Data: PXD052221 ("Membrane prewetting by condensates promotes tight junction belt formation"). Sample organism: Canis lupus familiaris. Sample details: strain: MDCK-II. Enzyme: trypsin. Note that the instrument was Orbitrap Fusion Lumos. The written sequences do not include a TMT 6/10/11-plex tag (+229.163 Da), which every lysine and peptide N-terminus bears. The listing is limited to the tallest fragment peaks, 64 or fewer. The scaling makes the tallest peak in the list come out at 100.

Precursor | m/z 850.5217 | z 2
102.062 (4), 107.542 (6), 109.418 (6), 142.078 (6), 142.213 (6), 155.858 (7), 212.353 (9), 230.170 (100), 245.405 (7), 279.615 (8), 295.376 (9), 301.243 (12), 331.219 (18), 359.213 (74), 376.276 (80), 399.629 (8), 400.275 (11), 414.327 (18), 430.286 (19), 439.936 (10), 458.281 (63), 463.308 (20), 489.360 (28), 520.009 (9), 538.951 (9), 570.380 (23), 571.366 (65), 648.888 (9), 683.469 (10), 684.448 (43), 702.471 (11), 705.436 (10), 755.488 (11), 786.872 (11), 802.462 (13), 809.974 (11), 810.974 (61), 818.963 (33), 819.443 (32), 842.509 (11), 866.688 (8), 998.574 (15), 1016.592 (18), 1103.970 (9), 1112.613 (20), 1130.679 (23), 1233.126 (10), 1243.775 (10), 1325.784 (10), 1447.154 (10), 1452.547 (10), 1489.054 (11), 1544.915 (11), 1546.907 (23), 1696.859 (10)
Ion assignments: 376.28 is y1, 489.36 is y2, 702.47 is y4, 1016.59 is y7, 359.21 is b1, 458.28 is b2, 571.37 is b3, 684.45 is b4, 755.49 is b5, 998.57 is b7, 1112.61 is b8, 331.22 is a1, 430.29 is a2, 230.17 is whole tag
Top hit: EVIIAQDNVIK, probability 0.99
Bond coverage: 9 of 10
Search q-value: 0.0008
Measured neutral mass: 1699.029 Da